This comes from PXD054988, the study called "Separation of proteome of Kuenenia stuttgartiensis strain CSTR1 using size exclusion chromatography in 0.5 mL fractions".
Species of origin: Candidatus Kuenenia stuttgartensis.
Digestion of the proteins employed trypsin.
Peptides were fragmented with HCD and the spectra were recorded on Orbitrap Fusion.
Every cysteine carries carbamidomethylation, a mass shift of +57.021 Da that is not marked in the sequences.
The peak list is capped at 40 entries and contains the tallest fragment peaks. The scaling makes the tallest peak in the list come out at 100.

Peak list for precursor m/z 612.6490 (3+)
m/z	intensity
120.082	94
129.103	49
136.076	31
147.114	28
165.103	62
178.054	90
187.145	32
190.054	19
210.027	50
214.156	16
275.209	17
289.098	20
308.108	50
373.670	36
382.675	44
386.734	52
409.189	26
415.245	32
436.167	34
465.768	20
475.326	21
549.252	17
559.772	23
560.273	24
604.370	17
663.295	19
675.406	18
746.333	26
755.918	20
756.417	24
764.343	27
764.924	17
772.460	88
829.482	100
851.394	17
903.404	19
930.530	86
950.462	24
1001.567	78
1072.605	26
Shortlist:
- FCQINTAATGPAETVKK (prob. 0.99)
Modifications: only the fixed ones
Formula: C79H130N22O26S
Matched intensity: 66%
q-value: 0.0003
Protein match: Putative superoxide reductase (KsCSTR_48350, Q1PVQ5)
Residues: 7-23
Taxon: Kuenenia stuttgartiensis
Observed mass: 1834.925 Da
Order not fixed by the main ion series: F1-C2, T14-V15
Labelled peaks:
120.082  Imm-F
129.103  y1-H2O
147.114  y1
275.209  y2
289.098  int(CQ)
308.108  b2
386.734  y7++
415.245  y8++
436.167  b3
465.768  y9++
475.326  y4
549.252  b4
604.370  y5
663.295  b5
675.406  y6
746.333  b6-H2O
755.918  y15-H2O++
756.417  y15-NH3++
764.343  b6
764.924  y15++
772.460  y7
829.482  y8
930.530  y9
1001.567  y10
1072.605  y11